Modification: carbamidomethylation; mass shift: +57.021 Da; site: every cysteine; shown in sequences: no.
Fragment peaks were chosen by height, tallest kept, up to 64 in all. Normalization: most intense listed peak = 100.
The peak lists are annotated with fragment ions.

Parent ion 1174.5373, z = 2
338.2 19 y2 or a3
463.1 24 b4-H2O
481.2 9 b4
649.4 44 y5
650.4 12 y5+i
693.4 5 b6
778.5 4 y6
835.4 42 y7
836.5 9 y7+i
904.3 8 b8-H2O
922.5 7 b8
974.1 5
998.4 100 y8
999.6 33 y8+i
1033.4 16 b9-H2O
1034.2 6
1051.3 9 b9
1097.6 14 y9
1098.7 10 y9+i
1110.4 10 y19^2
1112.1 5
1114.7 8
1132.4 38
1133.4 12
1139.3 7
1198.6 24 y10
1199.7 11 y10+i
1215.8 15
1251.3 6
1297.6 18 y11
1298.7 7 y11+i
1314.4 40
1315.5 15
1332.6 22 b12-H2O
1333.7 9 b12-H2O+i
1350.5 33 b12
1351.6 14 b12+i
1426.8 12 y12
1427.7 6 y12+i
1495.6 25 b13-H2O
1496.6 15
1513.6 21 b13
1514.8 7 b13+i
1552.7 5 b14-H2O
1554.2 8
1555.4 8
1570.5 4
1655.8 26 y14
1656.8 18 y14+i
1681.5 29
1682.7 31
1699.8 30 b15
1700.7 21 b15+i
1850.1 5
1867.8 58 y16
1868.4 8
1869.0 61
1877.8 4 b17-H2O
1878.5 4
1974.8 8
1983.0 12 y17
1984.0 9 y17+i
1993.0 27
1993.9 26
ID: EHVDPDTQEVTVYGEPVDYR
Confidence: 0.99
Mods: none; Error: -0.2 ppm; Share of listed intensity explained: 66%; Cleavages seen: 12 of 19; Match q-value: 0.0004; Protein: Uncharacterized RNA pseudouridine synthase YtzG (ytzG, O32068); Location: 39-58; Species: Bacillus subtilis; Measured neutral mass: 2347.060 Da; Order not shown by the fragments: H2-V3, P5-D6, T7-Q8, P16-R20

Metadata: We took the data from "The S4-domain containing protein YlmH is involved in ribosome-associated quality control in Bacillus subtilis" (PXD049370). The sample originates from Bacillus subtilis subsp. subtilis str. 168. The sample: strain: 168; material: cells; medium: LB; extract: anti-FLAG affinity pull-down, in-gel tryptic digest. Protease used: trypsin. Tandem mass spectra were obtained on Q Exactive Plus. Fragment masses are of low resolution, good to about 0.5 m/z.